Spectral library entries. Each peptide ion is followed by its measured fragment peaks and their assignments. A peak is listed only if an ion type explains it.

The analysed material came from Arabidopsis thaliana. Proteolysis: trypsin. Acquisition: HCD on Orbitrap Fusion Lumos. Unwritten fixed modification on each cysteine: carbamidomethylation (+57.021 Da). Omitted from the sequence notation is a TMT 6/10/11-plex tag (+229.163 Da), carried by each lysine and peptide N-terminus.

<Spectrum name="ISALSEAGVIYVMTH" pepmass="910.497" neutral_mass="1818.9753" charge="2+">
<mzs>958.5413 1057.6097 156.0770 1170.6932 230.1706 257.1249 830.4835 614.4086 901.5195 1333.7549 110.0714 388.1658 136.0759 501.3249 239.1141 1029.6133 701.4407 1432.8207 430.2870 650.2984 343.2559 315.2600 487.2347</mzs>
<intensities>1000 888 705 588 436 357 301 295 251 237 211 205 153 153 140 137 133 105 102 95 94 78 77</intensities>
<label>"b8+" "b9+" "y1+" "b10+" "cleaved tag" "y2+" "b6+" "b4+" "b7+" "b11+" "imm(H)" "y3+" "imm(Y)" "b3+" "y2-H2O+" "a9+" "b5+" "b12+" "b2+" "y5+" "b1+" "a1+" "y4+"</label>
</Spectrum>
Match confidence: 99%

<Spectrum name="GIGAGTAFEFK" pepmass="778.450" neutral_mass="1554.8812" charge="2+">
<mzs>230.1703 1033.5518 376.2763 523.3452 1156.6213 372.2814 287.1920 1028.5627 400.2764 870.4930 757.4416 769.4453 457.2986 904.5104 528.3350 686.4045 799.4569 652.3889 585.3569 1180.6224 1099.6031 500.3406 971.5400 1269.7081 1005.5592 658.4070 876.5156 634.3736 259.1969 120.0808 729.4432</mzs>
<intensities>1000 673 634 625 596 532 482 391 389 342 338 321 311 303 302 295 289 283 225 215 192 156 136 134 124 105 96 95 71 64 61</intensities>
<label>"cleaved tag" "b9+" "y1+" "y2+" "y9+" "a2+" "b1+" "y7+" "b2+" "y5+" "b7+" "parent-H2O++" "b3+" "b8+" "b4+" "b6+" "y4+" "y3+" "b5+" "b10+" "y8+" "a4+" "y6+" "y10+" "a9+" "a6+" "a8+" "y3-H2O+" "a1+" "imm(F)" "a7+"</label>
</Spectrum>
Match confidence: 99%

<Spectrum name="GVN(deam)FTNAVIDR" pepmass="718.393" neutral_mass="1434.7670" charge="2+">
<mzs>935.4955 501.2881 175.1191 230.1704 1050.5244 287.1921 934.4860 358.2660 1261.6544 1033.5488 386.2617 648.3567 158.0924 273.1202 386.2038 1149.6006</mzs>
<intensities>1000 951 691 469 202 196 178 152 138 131 128 117 105 90 73 54</intensities>
<label>"y8+" "b3+" "y1+" "cleaved tag" "y9+" "b1+" "b7+" "a2+" "b10+" "b8+" "b2+" "b4+" "y1-NH3+" "y2-NH3+" "y3-NH3+" "y10+"</label>
</Spectrum>
Match confidence: 99%

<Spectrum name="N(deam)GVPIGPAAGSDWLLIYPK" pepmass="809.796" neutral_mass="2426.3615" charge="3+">
<mzs>473.3293 501.2879 636.3925 711.4243 1266.6511 159.0919 768.4456 376.2764 749.4763 862.5602 936.5352 230.1705 1007.5722 345.1977 473.2937 683.4294 975.6437 1064.5913 499.2148 618.3818 1151.6232 331.1258 136.0758 1453.7294 226.1187 402.2193 227.1756 1452.7334 302.1144 297.1562 272.1762 300.1715 598.3412 169.0973</mzs>
<intensities>1000 467 446 356 353 326 309 276 221 165 161 117 114 86 74 56 53 40 36 36 35 34 31 29 29 28 27 27 25 23 23 22 22 21</intensities>
<label>"y2+" "b3+" "y3+" "b5+" "b12+" "imm(W)" "b6+" "y1+" "y4+" "y5+" "b8+" "cleaved tag" "b9+" "b1+" "a3+" "a5+" "y6+" "b10+" "internal PAAGSD" "y3-H2O+" "b11+" "internal AGSD" "imm(Y)" "b13+ M+1" "internal GPA" "b2+" "internal LL" "b13+" "internal DW" "internal GPAA" "internal WL-CO" "internal WL" "b4+" "internal PA"</label>
</Spectrum>
Match confidence: 99%

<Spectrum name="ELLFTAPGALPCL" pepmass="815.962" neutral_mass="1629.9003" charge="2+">
<mzs>389.1857 904.5353 833.4975 292.1327 585.3815 732.4501 1129.6454 886.5242 472.2977 230.1703 226.1186 359.2130 1058.6068 1242.7299 120.0807 1101.6501 274.1223 876.5388 557.3872</mzs>
<intensities>1000 721 621 534 500 410 330 317 274 206 199 159 153 117 115 107 82 81 69</intensities>
<label>"y3+" "b6+" "b5+" "y2+" "b3+" "b4+" "b9+" "b6-H2O+" "b2+" "cleaved tag" "internal APG" "b1+" "b8+" "b10+" "imm(F)" "a9+" "y2-H2O+" "a6+" "a3+"</label>
</Spectrum>
Match confidence: 99%